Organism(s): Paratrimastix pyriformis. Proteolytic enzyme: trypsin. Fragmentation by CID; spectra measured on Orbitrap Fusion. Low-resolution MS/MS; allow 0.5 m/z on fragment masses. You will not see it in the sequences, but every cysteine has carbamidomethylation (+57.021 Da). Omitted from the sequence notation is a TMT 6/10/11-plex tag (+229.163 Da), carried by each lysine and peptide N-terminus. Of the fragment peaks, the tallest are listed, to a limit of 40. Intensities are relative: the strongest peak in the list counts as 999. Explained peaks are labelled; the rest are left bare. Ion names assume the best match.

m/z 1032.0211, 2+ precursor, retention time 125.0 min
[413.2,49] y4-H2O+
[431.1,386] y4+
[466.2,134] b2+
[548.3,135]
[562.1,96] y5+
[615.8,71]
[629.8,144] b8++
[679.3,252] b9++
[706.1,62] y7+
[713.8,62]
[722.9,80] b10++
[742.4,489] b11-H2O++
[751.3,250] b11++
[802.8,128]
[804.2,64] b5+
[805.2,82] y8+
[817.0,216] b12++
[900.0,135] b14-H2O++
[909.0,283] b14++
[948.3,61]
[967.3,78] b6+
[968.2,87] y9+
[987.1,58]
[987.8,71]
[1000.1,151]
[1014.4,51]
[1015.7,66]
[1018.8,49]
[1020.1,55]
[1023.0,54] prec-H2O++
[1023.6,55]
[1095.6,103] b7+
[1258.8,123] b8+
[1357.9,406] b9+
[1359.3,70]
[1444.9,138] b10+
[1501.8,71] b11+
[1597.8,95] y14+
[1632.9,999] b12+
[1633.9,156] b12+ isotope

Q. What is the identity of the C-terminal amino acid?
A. Methionine [M].

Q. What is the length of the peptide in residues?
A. Peptide length = 16 residues.

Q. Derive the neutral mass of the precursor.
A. In daltons, 2062.028, from (m/z − 1.00728) × 2.

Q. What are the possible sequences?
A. HVPQLYQYVSGMPSPM
ID confidence: confident, 99%

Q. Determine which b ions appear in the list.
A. b2, b5, b6, b7, b8, b9, b10, b11, b12 and b14.